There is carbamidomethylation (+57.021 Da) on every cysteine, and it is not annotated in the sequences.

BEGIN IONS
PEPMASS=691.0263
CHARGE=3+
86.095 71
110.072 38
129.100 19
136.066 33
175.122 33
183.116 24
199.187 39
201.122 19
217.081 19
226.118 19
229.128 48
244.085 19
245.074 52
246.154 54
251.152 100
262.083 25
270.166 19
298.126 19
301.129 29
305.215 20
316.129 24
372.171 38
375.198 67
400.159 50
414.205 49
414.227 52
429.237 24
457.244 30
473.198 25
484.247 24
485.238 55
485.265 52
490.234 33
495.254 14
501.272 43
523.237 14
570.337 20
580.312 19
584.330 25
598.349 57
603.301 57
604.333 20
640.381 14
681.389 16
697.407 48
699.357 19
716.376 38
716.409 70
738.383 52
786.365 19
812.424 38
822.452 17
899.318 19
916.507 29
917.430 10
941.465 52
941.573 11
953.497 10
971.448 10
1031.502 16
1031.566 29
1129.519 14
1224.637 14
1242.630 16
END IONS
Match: LHYALVDEVDSILIDEAR
Reliability: firm
Molecular formula: C92H147N23O31
Calculated monoisotopic mass: 2070.0633 Da
Mass error: -3.0 ppm
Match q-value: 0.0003
From protein: Protein translocase subunit SecA (secA, Q8X996)
Position in protein: 203-220
Organism: Escherichia coli
Residues whose order the peaks leave open: L1-H2, Y3-V6, V9-D10, S11-L13
Assignments: 86.095 [imm. L/I], 110.072 [imm. H], 175.122 [y1], 229.128 [y2-NH3], 246.154 [y2], 251.152 [b2], 375.198 [y3], 429.237 [internal DSIL], 473.198 [y4-NH3], 490.234 [y4], 603.301 [y5], 697.407 [b6], 699.357 [y6-NH3], 812.424 [b7], 916.507 [y8], 941.465 [b8], 1242.630 [y11-NH3]

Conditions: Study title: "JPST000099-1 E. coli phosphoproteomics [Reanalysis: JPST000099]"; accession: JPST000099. The sample was taken from Escherichia coli. Conditions of this sample: extract: phosphopeptide enrichment. Digestion enzyme: trypsin. MS used: TripleTOF 5600.